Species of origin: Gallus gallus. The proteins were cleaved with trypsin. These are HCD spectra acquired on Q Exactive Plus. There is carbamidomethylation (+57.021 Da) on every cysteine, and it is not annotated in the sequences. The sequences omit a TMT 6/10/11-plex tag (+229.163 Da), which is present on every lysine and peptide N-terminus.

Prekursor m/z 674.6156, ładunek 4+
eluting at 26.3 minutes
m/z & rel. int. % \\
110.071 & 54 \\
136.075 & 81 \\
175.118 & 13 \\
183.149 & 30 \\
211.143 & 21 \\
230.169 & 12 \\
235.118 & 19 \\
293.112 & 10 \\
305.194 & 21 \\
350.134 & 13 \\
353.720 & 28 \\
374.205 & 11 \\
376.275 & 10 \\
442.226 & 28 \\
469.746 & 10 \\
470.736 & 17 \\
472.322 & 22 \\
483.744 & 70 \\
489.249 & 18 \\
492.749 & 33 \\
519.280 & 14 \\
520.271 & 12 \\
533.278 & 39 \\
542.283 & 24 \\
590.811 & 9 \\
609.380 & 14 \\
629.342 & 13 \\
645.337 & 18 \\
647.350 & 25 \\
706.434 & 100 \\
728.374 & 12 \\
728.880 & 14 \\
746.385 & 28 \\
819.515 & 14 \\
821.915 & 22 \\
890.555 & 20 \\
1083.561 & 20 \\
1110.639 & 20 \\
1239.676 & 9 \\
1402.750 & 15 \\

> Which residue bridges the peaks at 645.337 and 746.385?
Taking the difference yields 101.048, in agreement with threonine (T), residue mass 101.048.

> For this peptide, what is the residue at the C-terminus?
Arginine (R).

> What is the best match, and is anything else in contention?
#1 SGDGVTHTVPIYEGYALPHAILR (confidence 99%)

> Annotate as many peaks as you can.
175.118 y1, 472.322 y4, 609.380 y5, 305.194 y5²⁺, 706.434 y6, 353.720 y6²⁺, 819.515 y7, 890.555 y8, 1110.639 y10, 1239.676 y11, 1402.750 y12, 489.249 b3, 645.337 b5, 746.385 b6, 442.226 b7²⁺, 492.749 b8²⁺, 1083.561 b9, 542.283 b9²⁺, 590.811 b10²⁺, 647.350 b11²⁺, 728.880 b12²⁺, 821.915 b14²⁺, 728.374 b6-H2O, 483.744 b8-H2O²⁺, 533.278 b9-H2O²⁺, 183.149 internal PI-CO, 211.143 internal PI, 235.118 internal PH, 293.112 internal YE, 350.134 internal YEG, 374.205 internal PIY, 110.071 imm. H, 136.075 imm. Y, 230.169 intact tag